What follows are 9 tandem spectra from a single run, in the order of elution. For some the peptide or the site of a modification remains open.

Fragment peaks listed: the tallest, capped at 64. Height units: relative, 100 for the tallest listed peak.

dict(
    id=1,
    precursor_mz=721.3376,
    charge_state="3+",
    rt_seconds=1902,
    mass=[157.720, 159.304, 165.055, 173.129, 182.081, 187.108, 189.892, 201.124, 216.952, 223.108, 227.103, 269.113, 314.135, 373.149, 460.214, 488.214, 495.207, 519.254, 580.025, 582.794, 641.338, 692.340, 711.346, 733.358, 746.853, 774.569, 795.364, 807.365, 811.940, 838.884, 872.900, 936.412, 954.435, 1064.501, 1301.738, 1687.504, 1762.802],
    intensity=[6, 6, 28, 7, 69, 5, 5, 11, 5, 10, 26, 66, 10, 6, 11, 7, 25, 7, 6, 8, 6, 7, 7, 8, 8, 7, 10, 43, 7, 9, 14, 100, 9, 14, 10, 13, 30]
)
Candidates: {"STDRSPYEKVSAGNGGSSLSY": 0.90}
Modified residues: none
Chemical formula: C90H140N26O36
Observed mass: 2160.991 Da
Peak assignments:
936.412 → b8
182.081 → y1
269.113 → y2
807.365 → b7
1762.802 → b18-H2O
1064.501 → b9
460.214 → b4
201.124 → int(SL)
795.364 → b16-NH3++
838.884 → b17-NH3++
746.853 → b14++
173.129 → int(SL-CO)
187.108 → int(VS)

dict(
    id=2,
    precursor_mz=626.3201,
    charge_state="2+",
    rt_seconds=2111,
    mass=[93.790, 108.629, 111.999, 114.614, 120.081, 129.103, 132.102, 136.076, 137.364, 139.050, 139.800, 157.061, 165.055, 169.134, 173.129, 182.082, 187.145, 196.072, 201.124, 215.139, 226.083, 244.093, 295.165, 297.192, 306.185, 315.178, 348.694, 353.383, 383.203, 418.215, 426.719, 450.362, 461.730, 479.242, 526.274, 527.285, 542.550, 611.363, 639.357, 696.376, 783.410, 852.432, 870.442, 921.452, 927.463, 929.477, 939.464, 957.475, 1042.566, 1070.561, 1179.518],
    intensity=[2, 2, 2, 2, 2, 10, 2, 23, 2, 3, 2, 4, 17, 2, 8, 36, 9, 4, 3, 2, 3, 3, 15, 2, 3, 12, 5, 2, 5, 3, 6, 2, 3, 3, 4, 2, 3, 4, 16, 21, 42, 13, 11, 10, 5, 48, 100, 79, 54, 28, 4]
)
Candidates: {"SARPGGLGSSSLY": 0.90}
Modified residues: none
Chemical formula: C53H86N16O19
Observed mass: 1250.626 Da
Peak assignments:
939.464 → b11-H2O
957.475 → b11
1042.566 → a12
929.477 → a11
783.410 → b9
182.082 → y1
1070.561 → b12
136.076 → imm. Y
696.376 → b8
639.357 → b7
295.165 → y2
852.432 → b10-H2O
315.178 → b3
870.442 → b10
173.129 → int(SL-CO)
426.719 → b10-H2O++
383.203 → b9-H2O++
348.694 → b8++
526.274 → b6
611.363 → a7
479.242 → b11++
201.124 → int(SL)

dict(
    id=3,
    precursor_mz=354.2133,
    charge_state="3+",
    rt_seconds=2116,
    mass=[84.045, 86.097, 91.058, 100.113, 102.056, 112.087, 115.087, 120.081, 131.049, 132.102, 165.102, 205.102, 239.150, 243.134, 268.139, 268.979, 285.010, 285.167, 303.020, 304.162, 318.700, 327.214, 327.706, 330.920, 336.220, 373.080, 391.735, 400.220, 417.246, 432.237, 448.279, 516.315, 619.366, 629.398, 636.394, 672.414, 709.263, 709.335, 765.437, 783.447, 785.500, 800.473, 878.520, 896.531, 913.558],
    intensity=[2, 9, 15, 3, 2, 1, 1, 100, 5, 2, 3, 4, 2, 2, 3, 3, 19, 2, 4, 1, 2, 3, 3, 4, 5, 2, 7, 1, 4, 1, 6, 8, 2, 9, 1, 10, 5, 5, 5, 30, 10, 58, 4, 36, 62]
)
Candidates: {"FQRLVREI": 0.99}
Modified residues: none
Chemical formula: C48H81N15O12
Observed mass: 1059.618 Da
Peak assignments:
120.081 → imm. F
913.558 → y7
896.531 → y7-NH3
785.500 → y6
86.097 → imm. L/I
629.398 → y5
516.315 → y4
448.279 → y7-H2O++
417.246 → y3
243.134 → y2-H2O
132.102 → y1
84.045 → imm. E-H2O
102.056 → imm. E
285.167 → int(QR)
112.087 → imm. R-NH3
400.220 → y3-NH3
432.237 → b3

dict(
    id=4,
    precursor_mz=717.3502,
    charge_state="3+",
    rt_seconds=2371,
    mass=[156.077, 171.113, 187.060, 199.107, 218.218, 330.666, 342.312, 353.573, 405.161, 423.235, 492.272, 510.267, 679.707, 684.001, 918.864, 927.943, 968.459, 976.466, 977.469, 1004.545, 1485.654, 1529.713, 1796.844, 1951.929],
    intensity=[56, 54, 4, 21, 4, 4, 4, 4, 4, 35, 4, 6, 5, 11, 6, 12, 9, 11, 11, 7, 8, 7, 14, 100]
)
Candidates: {"TPPTSLTRAGMSYYNSPGLH": 0.90}
Modified residues: none
Chemical formula: C94H144N26O30S
Observed mass: 2149.029 Da
Peak assignments:
1951.929 → y18
156.077 → y1
171.113 → a2
423.235 → y4
199.107 → b2
927.943 → y17++
976.466 → y18++
510.267 → y5

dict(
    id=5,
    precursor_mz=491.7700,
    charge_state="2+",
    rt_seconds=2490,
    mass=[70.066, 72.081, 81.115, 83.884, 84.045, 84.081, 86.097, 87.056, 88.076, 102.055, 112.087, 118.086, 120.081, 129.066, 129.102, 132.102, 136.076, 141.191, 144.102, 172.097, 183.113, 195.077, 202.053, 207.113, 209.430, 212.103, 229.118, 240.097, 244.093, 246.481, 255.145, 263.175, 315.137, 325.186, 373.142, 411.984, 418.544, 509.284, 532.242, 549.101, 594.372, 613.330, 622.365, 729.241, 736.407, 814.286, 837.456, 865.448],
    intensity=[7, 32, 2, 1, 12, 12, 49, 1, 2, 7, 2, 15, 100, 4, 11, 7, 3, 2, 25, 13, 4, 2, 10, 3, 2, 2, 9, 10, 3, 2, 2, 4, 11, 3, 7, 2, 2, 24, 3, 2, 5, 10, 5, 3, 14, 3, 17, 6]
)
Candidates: {"[Gln->pyro-Glu]-QQIRINEV": 0.85, "another sequence or form": 0.15}
Modified residues: cyclisation to pyroglutamate on the N-terminus
Chemical formula: C42H71N13O14
Observed mass: 981.525 Da
Peak assignments:
86.097 → imm. L/I
72.081 → imm. V
509.284 → b4
837.456 → a7
118.086 → y1
736.407 → b6
84.045 → a1
613.330 → y5-NH3
240.097 → b2
229.118 → y2-H2O
102.055 → imm. E
865.448 → b7
622.365 → b5
594.372 → a5
244.093 → int(NE)
325.186 → a3
255.145 → b4++
212.103 → a2
112.087 → imm. R-NH3
87.056 → imm. N

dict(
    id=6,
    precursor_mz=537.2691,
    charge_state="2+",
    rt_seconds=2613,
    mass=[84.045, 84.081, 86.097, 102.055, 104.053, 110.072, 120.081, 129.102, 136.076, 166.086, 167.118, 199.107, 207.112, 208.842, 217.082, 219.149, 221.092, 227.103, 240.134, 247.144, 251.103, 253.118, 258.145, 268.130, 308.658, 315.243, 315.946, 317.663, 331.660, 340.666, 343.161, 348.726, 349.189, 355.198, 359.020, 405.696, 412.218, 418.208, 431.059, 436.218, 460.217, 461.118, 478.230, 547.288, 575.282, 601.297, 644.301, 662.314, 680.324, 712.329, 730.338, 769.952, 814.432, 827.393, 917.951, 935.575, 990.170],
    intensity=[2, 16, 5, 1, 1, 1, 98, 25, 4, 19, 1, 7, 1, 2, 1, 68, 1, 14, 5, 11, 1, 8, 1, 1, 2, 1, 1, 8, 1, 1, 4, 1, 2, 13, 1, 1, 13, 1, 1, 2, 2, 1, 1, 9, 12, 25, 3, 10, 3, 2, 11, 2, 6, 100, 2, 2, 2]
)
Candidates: {"VFPEKGYSF": 0.90}
Modified residues: none
Chemical formula: C53H72N10O14
Observed mass: 1072.524 Da
Peak assignments:
827.393 → y7
120.081 → imm. F
219.149 → a2
601.297 → y5
166.086 → y1
84.081 → imm. K-NH3
227.103 → int(PE)
412.218 → int(PEKG)
355.198 → int(PEK)
575.282 → int(PEKGY)
730.338 → y6
247.144 → b2
662.314 → int(PEKGYS)
253.118 → y2
199.107 → int(PE-CO)
240.134 → int(EK-H2O)
136.076 → imm. Y
712.329 → y6-H2O
436.218 → int(KGYS)
349.189 → int(KGY)
84.045 → imm. E-H2O
478.230 → int(EKGY)
251.103 → int(YS)
258.145 → int(EK)
221.092 → int(GY)
102.055 → imm. E

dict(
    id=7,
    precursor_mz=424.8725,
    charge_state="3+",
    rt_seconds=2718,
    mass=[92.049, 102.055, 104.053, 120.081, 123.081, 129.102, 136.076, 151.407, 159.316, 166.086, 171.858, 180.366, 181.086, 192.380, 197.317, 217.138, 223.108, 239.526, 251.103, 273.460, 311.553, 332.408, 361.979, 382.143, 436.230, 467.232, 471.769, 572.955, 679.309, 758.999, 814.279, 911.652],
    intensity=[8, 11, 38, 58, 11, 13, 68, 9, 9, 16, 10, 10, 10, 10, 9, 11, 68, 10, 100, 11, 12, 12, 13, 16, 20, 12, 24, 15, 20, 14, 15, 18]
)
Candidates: {"SYMLVNENRF": 0.98}
Modified residues: none
Chemical formula: C56H85N15O17S
Observed mass: 1271.596 Da
Peak assignments:
251.103 → b2
136.076 → imm. Y
223.108 → a2
120.081 → imm. F
104.053 → imm. M
436.230 → y3
679.309 → y5
382.143 → b3
166.086 → y1
102.055 → imm. E

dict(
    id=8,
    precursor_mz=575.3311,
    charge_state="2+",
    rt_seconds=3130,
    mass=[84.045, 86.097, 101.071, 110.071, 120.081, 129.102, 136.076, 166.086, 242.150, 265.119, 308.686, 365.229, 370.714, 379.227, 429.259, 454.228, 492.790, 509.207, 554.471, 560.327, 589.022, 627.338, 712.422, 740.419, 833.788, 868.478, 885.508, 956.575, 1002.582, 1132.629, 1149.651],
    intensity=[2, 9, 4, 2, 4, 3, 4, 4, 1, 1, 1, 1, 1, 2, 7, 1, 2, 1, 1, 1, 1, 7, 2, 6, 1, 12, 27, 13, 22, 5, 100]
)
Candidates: none found
Observed mass: 1148.648 Da

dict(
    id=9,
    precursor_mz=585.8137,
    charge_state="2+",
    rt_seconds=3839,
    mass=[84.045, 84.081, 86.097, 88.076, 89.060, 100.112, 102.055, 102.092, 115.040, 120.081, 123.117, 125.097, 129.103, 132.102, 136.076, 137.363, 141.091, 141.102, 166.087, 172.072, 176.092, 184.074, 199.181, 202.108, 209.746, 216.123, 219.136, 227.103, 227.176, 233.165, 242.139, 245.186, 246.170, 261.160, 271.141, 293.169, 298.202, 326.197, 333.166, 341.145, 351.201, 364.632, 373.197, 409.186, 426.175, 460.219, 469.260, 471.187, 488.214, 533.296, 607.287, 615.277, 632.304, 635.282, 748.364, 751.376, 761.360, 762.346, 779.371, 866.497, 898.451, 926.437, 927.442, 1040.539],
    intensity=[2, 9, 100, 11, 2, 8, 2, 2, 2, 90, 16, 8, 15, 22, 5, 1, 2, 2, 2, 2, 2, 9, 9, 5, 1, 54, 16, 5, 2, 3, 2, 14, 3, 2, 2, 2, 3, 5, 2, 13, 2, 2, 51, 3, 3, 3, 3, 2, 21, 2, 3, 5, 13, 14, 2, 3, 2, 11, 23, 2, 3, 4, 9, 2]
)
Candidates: {"KYPENFFLL": 0.85, "another sequence or form": 0.15}
Modified residues: none
Chemical formula: C59H83N11O14
Observed mass: 1169.613 Da
Peak assignments:
86.097 → imm. L/I
120.081 → imm. F
779.371 → b6
132.102 → y1
488.214 → int(PENF)
245.186 → y2
635.282 → int(PENFF)
341.145 → int(PEN)
632.304 → b5
762.346 → b6-NH3
84.081 → imm. K-NH3
227.103 → int(PE)
615.277 → b5-NH3
136.076 → imm. Y
926.437 → b7
898.451 → a7
409.186 → int(NFF)
233.165 → int(FL-CO)
751.376 → a6
761.360 → b6-H2O
84.045 → imm. E-H2O
748.364 → int(PENFFL)
227.176 → y2-H2O
102.055 → imm. E
261.160 → int(FL)

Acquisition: The sample material stems from Homo sapiens. Sample conditions: material: ovarian tumor tissue; clinical group: high-grade serous ovarian carcinoma; extract: MHC class I immunoprecipitated peptides (W6/32). No protease was added before measurement. MS used: Q Exactive HF.